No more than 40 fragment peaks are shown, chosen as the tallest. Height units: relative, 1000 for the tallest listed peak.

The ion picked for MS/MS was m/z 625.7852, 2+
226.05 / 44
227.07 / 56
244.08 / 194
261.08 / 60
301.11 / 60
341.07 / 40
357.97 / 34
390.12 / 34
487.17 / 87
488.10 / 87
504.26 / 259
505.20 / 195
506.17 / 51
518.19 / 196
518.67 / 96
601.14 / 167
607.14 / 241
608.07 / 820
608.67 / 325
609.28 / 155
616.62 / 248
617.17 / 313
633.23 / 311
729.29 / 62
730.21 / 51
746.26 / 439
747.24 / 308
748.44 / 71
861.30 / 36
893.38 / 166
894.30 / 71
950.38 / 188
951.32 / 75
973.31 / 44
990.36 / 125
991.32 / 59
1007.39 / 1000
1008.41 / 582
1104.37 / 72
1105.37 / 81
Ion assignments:
mz,ion
226.05,b2-H2O
227.07,b2-NH3
244.08,b2
261.08,y2
301.11,b3
341.07,b4-NH3
357.97,b4
390.12,y3
487.17,b5-H2O or y4-NH3
488.10,b5-NH3
504.26,y4
505.20,b5
506.17,b5 isotope
601.14,b6-NH3
617.17,parent-H2O²⁺
633.23,y5
746.26,y6
861.30,b8
893.38,y7
894.30,y7 isotope
950.38,y8
951.32,y8 isotope
973.31,b9-NH3
990.36,b9
991.32,b9 isotope
1007.39,y9
1008.41,y9 isotope
1104.37,b10
Plausible peptides:
1. DQGGFIENENK: 0.99
PTMs: none; Formula: C52H79N15O21; Error: -1.3 ppm; Bonds covered: 9 of 10; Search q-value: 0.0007; Protein's organism: Saccharomyces cerevisiae; Neutral mass: 1249.556 Da; Order taken from the database: D1-Q2

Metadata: The specimen is from Saccharomyces cerevisiae. Recorded for this sample: material: Rad3-protein A immunoprecipitate (TFIIH) from whole-cell extract; medium: CSM minus leucine; extract: IgG pull-down, TEV elution, trypsin digest. The proteins had been digested by trypsin. The spectra were recorded on Orbitrap Eclipse. Fragments were measured at unit resolution, so match them within 0.5 m/z.